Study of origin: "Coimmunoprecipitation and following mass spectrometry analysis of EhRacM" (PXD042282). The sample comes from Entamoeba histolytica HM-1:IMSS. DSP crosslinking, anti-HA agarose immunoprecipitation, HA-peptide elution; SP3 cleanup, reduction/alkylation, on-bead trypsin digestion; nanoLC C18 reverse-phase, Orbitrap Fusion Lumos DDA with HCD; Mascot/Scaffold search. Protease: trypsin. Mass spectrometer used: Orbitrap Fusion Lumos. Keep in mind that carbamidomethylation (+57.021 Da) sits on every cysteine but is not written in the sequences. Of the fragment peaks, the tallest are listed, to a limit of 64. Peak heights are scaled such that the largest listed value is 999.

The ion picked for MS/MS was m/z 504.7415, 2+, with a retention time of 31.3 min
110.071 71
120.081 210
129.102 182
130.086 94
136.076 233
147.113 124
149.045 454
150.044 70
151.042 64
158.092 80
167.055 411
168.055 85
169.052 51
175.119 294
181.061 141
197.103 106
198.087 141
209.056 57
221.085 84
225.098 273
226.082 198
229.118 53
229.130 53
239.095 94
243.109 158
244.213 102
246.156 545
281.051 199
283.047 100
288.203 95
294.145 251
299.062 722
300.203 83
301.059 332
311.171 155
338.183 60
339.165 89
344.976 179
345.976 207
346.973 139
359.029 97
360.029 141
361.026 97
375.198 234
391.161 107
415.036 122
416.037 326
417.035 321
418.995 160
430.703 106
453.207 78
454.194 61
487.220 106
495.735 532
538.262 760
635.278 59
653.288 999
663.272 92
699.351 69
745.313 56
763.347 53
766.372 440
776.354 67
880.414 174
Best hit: QNIDYEAR (99%)
PTMs: none; Calculated mass: 1007.4672 Da; Share of listed intensity explained: 44%; Bonds covered: 7 of 7; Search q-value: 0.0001; Precursor neutral mass: 1007.468 Da; Order taken from the database: none
Labelled peaks: immonium Y = 136.076, y1-NH3 = 158.092, y1 = 175.119, b2-H2O = 225.098, b2-NH3 = 226.082, internal-ID = 229.118, y2-NH3 = 229.130, b2 = 243.109, y2 = 246.156, b3-H2O = 338.183, b3-NH3 = 339.165, y3 = 375.198, b4-H2O = 453.207, b4-NH3 = 454.194, parent-H2O^2 = 495.735, y4 = 538.262, y5-H2O = 635.278, y5 = 653.288, b6-H2O = 745.313, y6 = 766.372, y7 = 880.414